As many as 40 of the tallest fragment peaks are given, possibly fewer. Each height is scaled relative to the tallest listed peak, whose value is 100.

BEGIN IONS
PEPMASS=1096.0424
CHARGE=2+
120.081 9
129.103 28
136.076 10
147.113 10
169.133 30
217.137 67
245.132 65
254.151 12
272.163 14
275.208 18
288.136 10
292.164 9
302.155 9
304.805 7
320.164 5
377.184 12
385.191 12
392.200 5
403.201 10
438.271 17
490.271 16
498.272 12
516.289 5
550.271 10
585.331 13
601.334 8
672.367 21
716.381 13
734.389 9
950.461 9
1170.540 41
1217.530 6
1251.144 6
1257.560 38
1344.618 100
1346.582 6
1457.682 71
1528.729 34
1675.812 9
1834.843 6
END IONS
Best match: IMLGTFALSSGYYDAYYKK
How sure: 0.99
Theoretical neutral mass: 2190.0707 Da
Bond coverage: 12 of 18
Protein's organism: Bacillus subtilis
Stretches of unproven order: I1-M2, L3-T5, G11-Y12, Y13-D14
Ions assigned: y11 1344.618 | y12 1457.682 | a2 217.137 | b2 245.132 | y9 1170.540 | y13 1528.729 | y1-H2O 129.103 | y5 672.367 | y2 275.208 | y3 438.271 | b7-H2O 716.381 | b5-H2O 498.272 | internal-GTFA 377.184 | y1 147.113 | immonium Y 136.076 | internal-MLGT 403.201 | internal-YK 292.164 | y14 1675.812 | y7 950.461 | immonium F 120.081 | internal-MLG 302.155 | b7 734.389 | y4 601.334 | b5 516.289

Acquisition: The sample was obtained from Bacillus subtilis subsp. subtilis str. 168. Experimental condition: strain: 168. Digest: trypsin. Acquisition was done on Q Exactive.